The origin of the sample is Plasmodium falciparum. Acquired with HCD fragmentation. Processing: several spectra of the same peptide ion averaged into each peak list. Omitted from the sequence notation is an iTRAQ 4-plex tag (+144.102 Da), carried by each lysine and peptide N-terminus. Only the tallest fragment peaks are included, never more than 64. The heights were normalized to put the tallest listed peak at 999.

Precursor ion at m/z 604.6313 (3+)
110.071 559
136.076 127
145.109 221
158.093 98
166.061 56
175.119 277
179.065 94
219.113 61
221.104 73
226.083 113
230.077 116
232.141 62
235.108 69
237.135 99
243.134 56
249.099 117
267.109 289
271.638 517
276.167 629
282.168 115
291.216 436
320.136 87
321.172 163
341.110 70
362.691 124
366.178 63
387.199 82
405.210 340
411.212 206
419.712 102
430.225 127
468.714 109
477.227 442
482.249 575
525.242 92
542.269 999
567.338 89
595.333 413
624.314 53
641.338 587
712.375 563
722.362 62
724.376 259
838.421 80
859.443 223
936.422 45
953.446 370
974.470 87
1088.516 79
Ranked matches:
1. HEALENDFAVHETR [0.99]
Chemical formula: C75[13C]3H118N23[15N]O26
Matched intensity: 88%
Cleavages seen: 13 of 13
Annotation: y1 at 175.119, y2 at 276.167, y3 at 405.210, y4 at 542.269, y4(2+) at 271.638, y5 at 641.338, y5(2+) at 321.172, y6 at 712.375, y7 at 859.443, y7(2+) at 430.225, y8 at 974.470, y9 at 1088.516, b1 at 282.168, b2 at 411.212, b3 at 482.249, b4 at 595.333, b5 at 724.376, b5(2+) at 362.691, b6 at 838.421, b6(2+) at 419.712, b7 at 953.446, b7(2+) at 477.227, y1-17 at 158.093, y3-18 at 387.199, y4-17 at 525.242, y5-17 at 624.314, b7-17 at 936.422, b7-17(2+) at 468.714, a4 at 567.338, int(FA) at 219.113, int(ND) at 230.077, int(VH) at 237.135, int(LE) at 243.134, int(HE-18) at 249.099, int(HE) at 267.109, int(VHE) at 366.178, immonium H at 110.071, cleaved tag at 145.109